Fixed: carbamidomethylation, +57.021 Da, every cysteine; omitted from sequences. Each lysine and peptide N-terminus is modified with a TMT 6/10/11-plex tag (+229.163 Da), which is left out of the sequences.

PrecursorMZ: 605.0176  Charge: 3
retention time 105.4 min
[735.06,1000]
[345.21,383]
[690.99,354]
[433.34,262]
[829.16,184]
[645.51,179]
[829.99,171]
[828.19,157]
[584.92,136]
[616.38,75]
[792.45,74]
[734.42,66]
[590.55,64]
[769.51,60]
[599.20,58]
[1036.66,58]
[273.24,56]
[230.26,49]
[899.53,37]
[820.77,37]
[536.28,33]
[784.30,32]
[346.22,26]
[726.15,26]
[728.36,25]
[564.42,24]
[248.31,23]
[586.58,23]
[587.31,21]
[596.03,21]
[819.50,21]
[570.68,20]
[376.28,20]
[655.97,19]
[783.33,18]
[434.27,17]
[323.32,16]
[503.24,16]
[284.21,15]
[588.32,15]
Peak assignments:
  345.21 b1
  376.28 y1
  433.34 y2
  434.27 y2+i
  584.92 b8^2
  590.55 y8-H2O^2
  616.38 b4
  645.51 y4
  690.99 b10^2
  726.15 y11-H2O^2
  735.06 y11^2
  899.53 b6
Candidate: N[+0.9840]GTLPWLRPDGK
Est. probability: 0.99
PTMs: deamidation on N1
Chemical formula: C77[13C]8H135N19[15N]2O22
Calculated mass: 1812.0300 Da
Mass error: +0.6 ppm
Intensity explained: 66%
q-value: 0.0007
Taxon: Paratrimastix pyriformis
Neutral mass: 1812.031 Da

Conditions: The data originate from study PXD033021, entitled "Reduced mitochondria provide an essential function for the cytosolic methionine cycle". The sample was sourced from Paratrimastix pyriformis. The digesting enzyme was trypsin. The mass spectrometer used was Orbitrap Fusion, with CID as the fragmentation method. Fragment m/z values are accurate only to about 0.5.